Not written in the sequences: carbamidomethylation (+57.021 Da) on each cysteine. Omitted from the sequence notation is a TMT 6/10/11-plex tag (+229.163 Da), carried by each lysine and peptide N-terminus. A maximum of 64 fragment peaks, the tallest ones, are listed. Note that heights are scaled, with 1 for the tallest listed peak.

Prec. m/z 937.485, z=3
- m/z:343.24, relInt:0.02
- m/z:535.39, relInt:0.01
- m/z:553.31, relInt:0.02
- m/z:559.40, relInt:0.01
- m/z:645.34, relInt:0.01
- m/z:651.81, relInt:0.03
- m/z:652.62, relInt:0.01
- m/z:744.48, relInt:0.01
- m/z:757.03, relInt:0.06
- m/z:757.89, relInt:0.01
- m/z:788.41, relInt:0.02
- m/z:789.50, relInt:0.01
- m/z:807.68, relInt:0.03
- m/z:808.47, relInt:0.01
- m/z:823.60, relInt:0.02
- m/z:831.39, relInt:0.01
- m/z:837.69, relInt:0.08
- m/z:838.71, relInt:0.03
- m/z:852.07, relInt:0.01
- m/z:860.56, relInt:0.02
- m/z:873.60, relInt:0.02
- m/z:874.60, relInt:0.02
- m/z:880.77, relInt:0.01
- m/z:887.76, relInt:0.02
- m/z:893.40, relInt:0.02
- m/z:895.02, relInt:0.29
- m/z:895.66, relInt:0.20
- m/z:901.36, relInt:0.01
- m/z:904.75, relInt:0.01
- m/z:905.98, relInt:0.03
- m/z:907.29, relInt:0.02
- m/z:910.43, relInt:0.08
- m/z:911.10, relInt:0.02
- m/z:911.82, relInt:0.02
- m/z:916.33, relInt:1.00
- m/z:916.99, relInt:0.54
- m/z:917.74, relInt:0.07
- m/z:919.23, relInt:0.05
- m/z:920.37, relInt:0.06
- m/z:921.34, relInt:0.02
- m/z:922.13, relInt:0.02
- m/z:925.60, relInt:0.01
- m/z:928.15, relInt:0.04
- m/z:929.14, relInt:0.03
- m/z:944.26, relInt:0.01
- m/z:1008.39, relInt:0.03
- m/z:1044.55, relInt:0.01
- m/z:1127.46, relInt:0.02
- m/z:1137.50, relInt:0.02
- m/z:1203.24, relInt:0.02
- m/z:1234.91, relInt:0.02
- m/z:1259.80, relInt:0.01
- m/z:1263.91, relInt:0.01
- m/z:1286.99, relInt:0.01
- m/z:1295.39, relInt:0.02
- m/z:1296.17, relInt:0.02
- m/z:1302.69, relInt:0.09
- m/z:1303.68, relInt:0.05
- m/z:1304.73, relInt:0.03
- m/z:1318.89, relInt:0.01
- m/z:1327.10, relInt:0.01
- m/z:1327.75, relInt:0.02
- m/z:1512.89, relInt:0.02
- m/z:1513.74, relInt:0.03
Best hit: ISEETALAQSGKPNEM[Oxidation]SQM[Oxidation]LR
Confidence: probable, 90%
Elemental formula: C111[13C]8H202N30[15N]2O41S2
Calculated monoisotopic mass: 2809.4356 Da
Share of listed intensity explained: 6%
Bond coverage: 2 of 20
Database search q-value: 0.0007
Protein's organism: Synechococcus elongatus
Order taken from the database: S2-K12, P13-R21
Ion assignments: b12++ at 837.69, y14-H2O++ at 910.43, y9 at 1137.50, y20++ at 1234.91

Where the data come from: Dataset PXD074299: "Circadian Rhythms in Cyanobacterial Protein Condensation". Species of origin: Synechococcus elongatus PCC 7942 = FACHB-805. Sample details: strain: PCC 7942; time: dawn; extract: soluble supernatant fraction. Protein cleavage by trypsin. Instrument: Orbitrap Fusion Lumos (fragmentation by CID). MS2 resolution: low (0.5 m/z tolerance).